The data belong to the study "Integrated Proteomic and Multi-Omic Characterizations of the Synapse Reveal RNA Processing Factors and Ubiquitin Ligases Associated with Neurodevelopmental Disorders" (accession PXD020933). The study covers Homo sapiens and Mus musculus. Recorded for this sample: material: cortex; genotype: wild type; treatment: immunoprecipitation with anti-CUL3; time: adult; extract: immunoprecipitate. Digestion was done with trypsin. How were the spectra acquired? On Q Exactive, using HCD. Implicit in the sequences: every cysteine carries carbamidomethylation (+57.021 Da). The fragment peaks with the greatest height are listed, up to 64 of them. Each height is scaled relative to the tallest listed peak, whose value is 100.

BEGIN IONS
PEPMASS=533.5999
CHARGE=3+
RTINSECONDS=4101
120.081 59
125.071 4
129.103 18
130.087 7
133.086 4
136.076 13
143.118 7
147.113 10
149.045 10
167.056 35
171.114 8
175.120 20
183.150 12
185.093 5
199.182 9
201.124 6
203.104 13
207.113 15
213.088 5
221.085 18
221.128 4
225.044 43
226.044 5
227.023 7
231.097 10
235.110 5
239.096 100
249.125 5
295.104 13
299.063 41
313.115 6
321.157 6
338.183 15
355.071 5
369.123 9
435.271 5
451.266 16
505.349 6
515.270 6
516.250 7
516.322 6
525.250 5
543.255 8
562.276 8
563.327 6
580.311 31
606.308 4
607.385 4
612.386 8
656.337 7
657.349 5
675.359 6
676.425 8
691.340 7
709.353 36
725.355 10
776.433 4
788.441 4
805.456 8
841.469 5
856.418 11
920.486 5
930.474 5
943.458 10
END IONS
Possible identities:
1) (ac)-KNNSGLSFEELYR (confidence 60%)
Precursor neutral mass: 1597.778 Da
Fragment assignments:
immonium F 120.08
y(5) 709.35
y(4) 580.31
y(1) 175.12
y(3) 451.27
y(2) 338.18
immonium Y 136.08
y(6) 856.42
b(7)-H2O 725.36
y(7) 943.46
b(1) 171.11
b(5) 543.26
a(1) 143.12
b(6) 656.34
y(5)-H2O 691.34
y(2)-NH3 321.16
b(5)-H2O 525.25
b(4)-NH3^2 235.11